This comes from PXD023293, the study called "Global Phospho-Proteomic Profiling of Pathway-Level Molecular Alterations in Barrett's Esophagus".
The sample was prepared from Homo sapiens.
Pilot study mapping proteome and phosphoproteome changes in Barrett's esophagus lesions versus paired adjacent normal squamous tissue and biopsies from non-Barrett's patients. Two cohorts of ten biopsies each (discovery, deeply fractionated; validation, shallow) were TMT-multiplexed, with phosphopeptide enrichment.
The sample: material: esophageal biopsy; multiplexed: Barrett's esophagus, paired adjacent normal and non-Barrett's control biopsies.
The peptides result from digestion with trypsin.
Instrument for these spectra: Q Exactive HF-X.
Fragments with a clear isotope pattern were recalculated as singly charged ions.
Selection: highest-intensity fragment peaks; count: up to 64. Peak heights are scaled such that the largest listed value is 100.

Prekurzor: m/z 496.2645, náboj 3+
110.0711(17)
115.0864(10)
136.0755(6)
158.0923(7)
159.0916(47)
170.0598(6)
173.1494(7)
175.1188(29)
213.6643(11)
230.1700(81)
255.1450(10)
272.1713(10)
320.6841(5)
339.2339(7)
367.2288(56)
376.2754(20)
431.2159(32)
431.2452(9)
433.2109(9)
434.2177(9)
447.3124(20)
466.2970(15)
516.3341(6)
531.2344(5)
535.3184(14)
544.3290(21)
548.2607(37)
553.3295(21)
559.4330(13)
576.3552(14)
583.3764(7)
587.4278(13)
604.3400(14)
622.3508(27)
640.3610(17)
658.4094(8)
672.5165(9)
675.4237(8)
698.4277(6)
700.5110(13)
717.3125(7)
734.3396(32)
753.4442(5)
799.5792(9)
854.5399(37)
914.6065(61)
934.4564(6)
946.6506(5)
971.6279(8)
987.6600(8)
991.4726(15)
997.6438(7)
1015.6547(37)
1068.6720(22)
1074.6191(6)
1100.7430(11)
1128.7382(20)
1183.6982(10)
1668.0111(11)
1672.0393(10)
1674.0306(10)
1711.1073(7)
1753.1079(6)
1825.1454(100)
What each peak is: y(1) +R (175.1188), y(3) +C[+57.0215]V (434.2177), y(4) +N (548.2607), y(5) +W (734.3396), y(7) +SL (934.4564), b(1) +[+229.1629]-H (367.2288), b(2) +V (466.2970), b(3) +S (553.3295), b(4) +S (640.3610), b(4)++ (320.6841), b(5) +L (753.4442), y(1)-NH3 (158.0923), y(4)-NH3 (531.2344), y(5)-NH3 (717.3125), b(3)-H2O (535.3184), b(4)-H2O (622.3508), a(1) (339.2339), imm(H) (110.0711), imm(W) (159.0916), intact tag (230.1700)
Best candidate: [+229.1629]-HVSSLWNC[+57.0215]VR
Confidence: secure, 99%
Calculated monoisotopic mass: 1485.7714 Da; Share of listed intensity explained: 40%; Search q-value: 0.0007; Residues the ladder does not order: C8-V9